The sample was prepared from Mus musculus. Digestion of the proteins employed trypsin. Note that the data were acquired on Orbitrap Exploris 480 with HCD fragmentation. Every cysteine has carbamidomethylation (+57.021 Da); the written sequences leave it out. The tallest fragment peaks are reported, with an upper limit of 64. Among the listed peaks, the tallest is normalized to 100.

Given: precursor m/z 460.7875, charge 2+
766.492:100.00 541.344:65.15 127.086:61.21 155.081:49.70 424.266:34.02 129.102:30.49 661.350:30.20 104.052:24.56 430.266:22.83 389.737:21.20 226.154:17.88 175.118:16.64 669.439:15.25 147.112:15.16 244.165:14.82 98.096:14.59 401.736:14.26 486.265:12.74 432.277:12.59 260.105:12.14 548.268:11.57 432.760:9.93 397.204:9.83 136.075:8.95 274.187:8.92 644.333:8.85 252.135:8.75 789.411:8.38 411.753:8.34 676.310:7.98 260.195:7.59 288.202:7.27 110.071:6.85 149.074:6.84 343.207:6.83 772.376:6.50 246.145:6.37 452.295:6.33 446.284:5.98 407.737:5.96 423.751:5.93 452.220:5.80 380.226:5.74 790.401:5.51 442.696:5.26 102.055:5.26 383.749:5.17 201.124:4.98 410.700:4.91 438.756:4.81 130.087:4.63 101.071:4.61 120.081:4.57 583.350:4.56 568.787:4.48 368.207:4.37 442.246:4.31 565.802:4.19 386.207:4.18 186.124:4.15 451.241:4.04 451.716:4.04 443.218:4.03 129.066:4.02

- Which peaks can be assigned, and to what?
  175.118 = y1, 274.187 = y2, 541.344 = y5, 669.439 = y6, 766.492 = y7, 383.749 = y7++, 432.277 = y8++, 155.081 = b2, 252.135 = b3, 380.226 = b4, 127.086 = a2, 226.154 = PK internal

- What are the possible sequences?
  1. GPPKPGIVR, 98%

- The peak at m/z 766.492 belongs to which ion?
  The peak at m/z 766.492 is y7: the last 7 residues (PKPGIVR), charge 1+.

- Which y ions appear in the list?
  y1, y2, y5, y6, y7 and y8.

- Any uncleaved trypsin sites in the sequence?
  None present.